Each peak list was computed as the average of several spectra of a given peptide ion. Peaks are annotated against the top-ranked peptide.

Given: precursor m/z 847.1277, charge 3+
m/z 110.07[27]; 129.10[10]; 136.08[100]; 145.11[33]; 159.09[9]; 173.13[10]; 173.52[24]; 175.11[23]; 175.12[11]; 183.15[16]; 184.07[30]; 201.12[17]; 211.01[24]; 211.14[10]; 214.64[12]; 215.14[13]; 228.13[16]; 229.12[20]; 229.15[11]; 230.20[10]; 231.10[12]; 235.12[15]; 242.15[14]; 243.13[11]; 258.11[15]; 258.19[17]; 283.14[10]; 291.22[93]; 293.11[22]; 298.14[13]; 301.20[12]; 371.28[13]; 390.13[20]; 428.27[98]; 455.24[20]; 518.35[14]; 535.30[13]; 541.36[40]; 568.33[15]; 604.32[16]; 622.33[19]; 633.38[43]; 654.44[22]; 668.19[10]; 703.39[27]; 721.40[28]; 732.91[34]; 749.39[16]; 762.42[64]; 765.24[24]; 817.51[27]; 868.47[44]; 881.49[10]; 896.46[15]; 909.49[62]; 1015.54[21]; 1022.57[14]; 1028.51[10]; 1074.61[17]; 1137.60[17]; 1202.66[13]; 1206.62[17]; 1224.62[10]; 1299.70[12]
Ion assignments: {"H immonium": 110.07, "Y immonium": 136.08, "whole tag": 145.11, "SL-CO internal": 173.13, "SL internal": 201.12, "y2²⁺": 214.64, "ID internal": 229.12, "a1": 230.20, "LQ internal": 242.15, "QE internal": 258.11, "b1": 258.19, "y1": 291.22, "b2": 371.28, "y2": 428.27, "b3": 518.35, "y3": 541.36, "b4": 633.38, "y4": 654.44, "b5": 762.42, "y5": 817.51, "a6": 881.49, "b6": 909.49, "b7": 1022.57, "y7": 1074.61, "b8": 1137.60, "y8": 1202.66, "b9-H2O": 1206.62, "b9": 1224.62}
First choice: (+144.10)-ILFDEFIDSLQEQYLIHK(+144.10)
How sure: 0.99
Modified residues: an iTRAQ 4-plex tag on the N-terminus and an iTRAQ 4-plex tag on K18
Molecular formula: C114[13C]6H183N25[15N]2O33
Intensity explained: 57%
Residues the ladder does not order: E12-Q13

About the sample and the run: Sample source (organism): Plasmodium falciparum. Fragmentation mode: HCD.